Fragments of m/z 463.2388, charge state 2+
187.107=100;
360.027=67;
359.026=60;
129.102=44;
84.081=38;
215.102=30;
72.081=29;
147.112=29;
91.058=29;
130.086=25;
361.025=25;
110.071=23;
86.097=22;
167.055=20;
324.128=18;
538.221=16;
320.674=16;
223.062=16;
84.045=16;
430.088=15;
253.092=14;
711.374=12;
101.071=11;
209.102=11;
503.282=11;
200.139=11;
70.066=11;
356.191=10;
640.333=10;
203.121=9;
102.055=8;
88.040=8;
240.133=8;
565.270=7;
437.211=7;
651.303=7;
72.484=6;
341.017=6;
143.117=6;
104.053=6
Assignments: 147.112 [y1+]; 503.282 [y4+]; 640.333 [y5+]; 320.674 [y5++]; 711.374 [y6+]; 356.191 [y6++]; 215.102 [b2+]; 538.221 [b5+]; 651.303 [b6+]; 129.102 [y1-H2O+]; 130.086 [y1-NH3+]; 88.040 [a1+]; 187.107 [a2+]; 209.102 [internal AH]; 253.092 [internal HD]; 324.128 [internal AHD]; 437.211 [internal AHDL]; 72.081 [imm V]; 84.045 [imm Q-NH3]; 84.081 [imm K-NH3]; 86.097 [imm L/I]; 101.071 [imm Q]; 110.071 [imm H]
Peptide: DVAHDLQK
Probability correct: 99%
Mods: none | Chemical formula: C39H64N12O14 | Monoisotopic mass: 924.4665 Da | Mass error: -3.7 ppm | Explained intensity: 62% | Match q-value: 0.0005 | From protein: Farnesyl-diphosphate farnesyltransferase (NITMOv2_1134, A0A0K2G9E9) | Position in protein: 217-224 | Neutral mass: 924.463 Da | Order not shown by the fragments: D1-V2

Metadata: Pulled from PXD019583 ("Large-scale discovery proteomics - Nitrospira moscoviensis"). The sample comes from Nitrospira moscoviensis. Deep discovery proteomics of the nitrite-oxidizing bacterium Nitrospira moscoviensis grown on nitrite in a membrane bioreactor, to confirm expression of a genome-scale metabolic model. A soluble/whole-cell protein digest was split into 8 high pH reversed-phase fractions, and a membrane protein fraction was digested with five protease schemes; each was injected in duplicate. Sample conditions: run type: fraction series; strain: M-1; genome: NZ_CP011801.1; material: cells; medium: NOB mineral salts medium with nitrite; setting: membrane bioreactor, steady state; extract: soluble protein fraction, high pH reversed-phase fractionated; fraction: high pH fraction 1. Cleavage enzyme: trypsin. Which instrument? Q Exactive.